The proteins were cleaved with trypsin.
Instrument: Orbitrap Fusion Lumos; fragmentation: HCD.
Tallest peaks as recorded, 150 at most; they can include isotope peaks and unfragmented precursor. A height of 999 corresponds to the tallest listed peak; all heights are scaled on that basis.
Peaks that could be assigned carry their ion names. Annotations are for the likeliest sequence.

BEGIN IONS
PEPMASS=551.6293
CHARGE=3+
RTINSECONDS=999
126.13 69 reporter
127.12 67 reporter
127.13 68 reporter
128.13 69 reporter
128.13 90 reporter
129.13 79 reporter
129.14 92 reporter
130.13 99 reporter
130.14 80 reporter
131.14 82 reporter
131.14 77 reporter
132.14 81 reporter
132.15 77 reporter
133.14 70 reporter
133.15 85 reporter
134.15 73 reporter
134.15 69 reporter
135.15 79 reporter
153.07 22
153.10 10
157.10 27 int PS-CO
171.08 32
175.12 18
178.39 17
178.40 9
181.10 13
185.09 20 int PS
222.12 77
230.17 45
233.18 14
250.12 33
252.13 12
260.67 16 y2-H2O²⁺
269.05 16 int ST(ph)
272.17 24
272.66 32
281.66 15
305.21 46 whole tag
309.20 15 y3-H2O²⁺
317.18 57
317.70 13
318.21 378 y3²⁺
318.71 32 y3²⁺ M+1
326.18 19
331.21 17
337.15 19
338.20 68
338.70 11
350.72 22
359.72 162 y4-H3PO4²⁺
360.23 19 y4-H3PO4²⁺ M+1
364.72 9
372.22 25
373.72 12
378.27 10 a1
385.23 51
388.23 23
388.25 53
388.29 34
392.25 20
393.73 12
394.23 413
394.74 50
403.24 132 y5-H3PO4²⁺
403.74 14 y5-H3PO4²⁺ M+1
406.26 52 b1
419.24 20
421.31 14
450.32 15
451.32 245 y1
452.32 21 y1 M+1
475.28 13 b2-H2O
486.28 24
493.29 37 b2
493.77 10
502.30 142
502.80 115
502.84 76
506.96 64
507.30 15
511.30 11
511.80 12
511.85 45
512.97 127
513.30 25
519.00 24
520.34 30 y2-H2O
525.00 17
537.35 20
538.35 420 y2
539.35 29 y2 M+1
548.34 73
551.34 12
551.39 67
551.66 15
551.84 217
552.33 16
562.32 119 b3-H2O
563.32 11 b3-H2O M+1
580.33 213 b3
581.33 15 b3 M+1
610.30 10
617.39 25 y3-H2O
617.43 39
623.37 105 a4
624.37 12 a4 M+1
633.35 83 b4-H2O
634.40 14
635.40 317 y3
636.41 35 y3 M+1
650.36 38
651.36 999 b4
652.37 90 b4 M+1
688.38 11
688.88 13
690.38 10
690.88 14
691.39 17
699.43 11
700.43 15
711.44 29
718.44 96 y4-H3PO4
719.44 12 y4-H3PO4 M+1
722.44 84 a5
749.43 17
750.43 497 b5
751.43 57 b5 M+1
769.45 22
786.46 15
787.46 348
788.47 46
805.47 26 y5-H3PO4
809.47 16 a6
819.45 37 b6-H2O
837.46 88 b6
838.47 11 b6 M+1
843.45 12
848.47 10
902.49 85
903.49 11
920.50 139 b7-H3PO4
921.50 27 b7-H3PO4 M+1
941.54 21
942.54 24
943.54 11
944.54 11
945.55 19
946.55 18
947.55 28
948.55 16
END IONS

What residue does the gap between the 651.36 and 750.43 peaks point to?
Peak-to-peak difference 99.07; matches valine (V), residue mass 99.07.

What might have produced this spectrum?
(tmtpro)-TSSAVST(ph)PSK(tmtpro) - 0.99